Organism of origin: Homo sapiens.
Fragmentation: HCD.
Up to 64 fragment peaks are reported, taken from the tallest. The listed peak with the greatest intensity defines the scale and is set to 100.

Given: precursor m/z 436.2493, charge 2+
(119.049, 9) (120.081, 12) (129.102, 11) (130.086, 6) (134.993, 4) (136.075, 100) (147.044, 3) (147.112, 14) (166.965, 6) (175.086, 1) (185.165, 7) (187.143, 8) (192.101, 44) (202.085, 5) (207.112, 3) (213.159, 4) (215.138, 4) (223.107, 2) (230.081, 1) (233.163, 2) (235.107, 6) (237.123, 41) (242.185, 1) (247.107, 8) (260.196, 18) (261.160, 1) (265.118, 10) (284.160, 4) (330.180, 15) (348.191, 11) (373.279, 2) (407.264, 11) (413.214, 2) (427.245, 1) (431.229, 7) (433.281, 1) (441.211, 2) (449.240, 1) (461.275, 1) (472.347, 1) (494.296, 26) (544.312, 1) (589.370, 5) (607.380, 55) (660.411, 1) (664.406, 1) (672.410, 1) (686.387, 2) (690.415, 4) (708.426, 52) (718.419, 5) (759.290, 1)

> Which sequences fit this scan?
YTLSFLK
Confidence in the match: high
Close rivals: none

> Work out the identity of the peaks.
y(1) +K	147.11
y(2) +L	260.20
y(3) +F	407.26
y(4) +S	494.30
y(5) +L	607.38
y(6) +T	708.43
b(2) +YT	265.12
y(1)-H2O	129.10
y(1)-NH3	130.09
y(2)-H2O	242.19
y(5)-H2O	589.37
y(6)-H2O	690.42
b(2)-H2O	247.11
a(2)	237.12
parent-H2O++	427.25
int. TL-CO	187.14
int. SF-CO	207.11
int. TL	215.14
int. FL-CO	233.16
int. SF	235.11
int. FL	261.16
int. LSF-H2O	330.18
int. LSF	348.19
int. TLSF	449.24
int. LSFL	461.28
imm(F)	120.08
imm(Y)	136.08

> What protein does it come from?
Menin (MEN1, O00255), residues 598 to 604.

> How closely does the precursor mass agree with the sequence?
From the calculated m/z, 436.2498, an error of -1.2 ppm follows.